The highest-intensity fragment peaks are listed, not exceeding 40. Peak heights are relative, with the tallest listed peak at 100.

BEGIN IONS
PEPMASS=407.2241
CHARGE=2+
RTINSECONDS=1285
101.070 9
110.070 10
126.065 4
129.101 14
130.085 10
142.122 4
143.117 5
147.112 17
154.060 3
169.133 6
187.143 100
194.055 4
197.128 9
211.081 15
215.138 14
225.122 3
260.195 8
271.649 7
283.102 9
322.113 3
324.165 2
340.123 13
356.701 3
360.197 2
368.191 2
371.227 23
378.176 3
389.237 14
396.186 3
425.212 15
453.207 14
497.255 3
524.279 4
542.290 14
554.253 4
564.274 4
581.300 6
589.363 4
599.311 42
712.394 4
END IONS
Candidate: TIGH[Oxidation]EIK
Confidence: very likely, 90%
Elemental formula: C35H60N10O12
Monoisotopic mass: 812.4392 Da
Error: -6.8 ppm
Bond coverage: 6 of 6
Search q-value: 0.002
Protein match: Glutamate dehydrogenase (Fjoh_0708, A5FM33)
Location: 223-229
Taxon: Flavobacterium johnsoniae
Residues the ladder does not order: none
Annotated peaks:
110.07,Imm-H
129.10,y1-H2O
130.09,y1-NH3
147.11,y1
187.14,a2
197.13,b2-H2O
211.08,int(GH[Oxidation])
215.14,b2
260.20,y2
271.65,y4^2
283.10,int(H[Oxidation]E)
322.11,int(GH[Oxidation]E-H2O)
324.17,int(IGH[Oxidation])
340.12,int(GH[Oxidation]E)
356.70,y6^2
371.23,y3-H2O
378.18,int(H[Oxidation]EI-H2O)
389.24,y3
396.19,int(H[Oxidation]EI)
425.21,b4
453.21,int(IGH[Oxidation]E)
524.28,y4-H2O
542.29,y4
554.25,b5
581.30,y5-H2O
599.31,y5
712.39,y6

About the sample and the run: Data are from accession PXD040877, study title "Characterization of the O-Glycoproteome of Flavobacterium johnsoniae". Derived from Flavobacterium johnsoniae UW101. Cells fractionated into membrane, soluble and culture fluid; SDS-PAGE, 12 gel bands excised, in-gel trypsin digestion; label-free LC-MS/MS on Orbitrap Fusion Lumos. The sample: strain: UW101; material: soluble fraction; extract: SDS-PAGE gel bands, trypsin digest. Proteins were digested with trypsin. Instrument | Orbitrap Fusion Lumos.